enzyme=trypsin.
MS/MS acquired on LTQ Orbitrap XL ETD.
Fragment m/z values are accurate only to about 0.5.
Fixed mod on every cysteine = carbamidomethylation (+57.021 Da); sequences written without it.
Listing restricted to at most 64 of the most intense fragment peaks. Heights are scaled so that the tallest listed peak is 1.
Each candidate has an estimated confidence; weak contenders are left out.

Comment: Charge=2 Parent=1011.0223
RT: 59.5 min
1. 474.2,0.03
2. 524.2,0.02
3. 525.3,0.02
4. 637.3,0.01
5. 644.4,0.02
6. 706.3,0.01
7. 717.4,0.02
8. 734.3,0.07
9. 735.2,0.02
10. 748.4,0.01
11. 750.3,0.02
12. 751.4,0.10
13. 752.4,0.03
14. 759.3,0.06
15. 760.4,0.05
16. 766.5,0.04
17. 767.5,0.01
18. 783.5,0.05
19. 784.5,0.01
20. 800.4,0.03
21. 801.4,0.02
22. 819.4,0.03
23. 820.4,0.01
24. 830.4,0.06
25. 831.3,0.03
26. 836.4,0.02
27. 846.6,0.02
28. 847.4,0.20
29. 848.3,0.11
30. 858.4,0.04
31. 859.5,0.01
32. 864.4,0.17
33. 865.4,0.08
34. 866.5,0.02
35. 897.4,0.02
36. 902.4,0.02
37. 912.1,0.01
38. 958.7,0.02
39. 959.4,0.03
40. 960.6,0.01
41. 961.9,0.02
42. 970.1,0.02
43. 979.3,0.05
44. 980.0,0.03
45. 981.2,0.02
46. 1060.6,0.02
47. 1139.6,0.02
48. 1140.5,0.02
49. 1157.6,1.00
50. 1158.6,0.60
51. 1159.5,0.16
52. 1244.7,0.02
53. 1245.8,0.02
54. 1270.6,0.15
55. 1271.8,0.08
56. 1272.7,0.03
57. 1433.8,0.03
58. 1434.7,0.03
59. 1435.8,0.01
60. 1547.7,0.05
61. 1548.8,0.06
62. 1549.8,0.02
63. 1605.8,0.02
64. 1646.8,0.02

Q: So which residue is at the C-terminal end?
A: Arginine, R.

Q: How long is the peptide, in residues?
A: Length: 17 residues.

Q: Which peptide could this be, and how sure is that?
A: NLM[+15.9949]VNYIPTTVDEVQLR - confident, 99%

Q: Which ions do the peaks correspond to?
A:
m/z 474.2: b4
m/z 644.4: y5
m/z 734.3: b6-NH3
m/z 735.2: b6-NH3 iso1
m/z 751.4: b6
m/z 752.4: b6 iso1
m/z 759.3: y6
m/z 836.4: a7
m/z 847.4: b7-NH3
m/z 848.3: b7-NH3 iso1
m/z 858.4: y7
m/z 859.5: y7 iso1
m/z 864.4: b7
m/z 865.4: b7 iso1
m/z 959.4: y8
m/z 1157.6: y10
m/z 1158.6: y10 iso1
m/z 1270.6: y11
m/z 1271.8: y11 iso1
m/z 1433.8: y12
m/z 1434.7: y12 iso1
m/z 1547.7: y13

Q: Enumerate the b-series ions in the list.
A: b4, b6 and b7.

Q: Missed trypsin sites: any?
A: None were missed.

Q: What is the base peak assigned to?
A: The ion y10 gives the peak at m/z 1157.6; it corresponds to the last 10 residues (PTTVDEVQLR), charge 1+.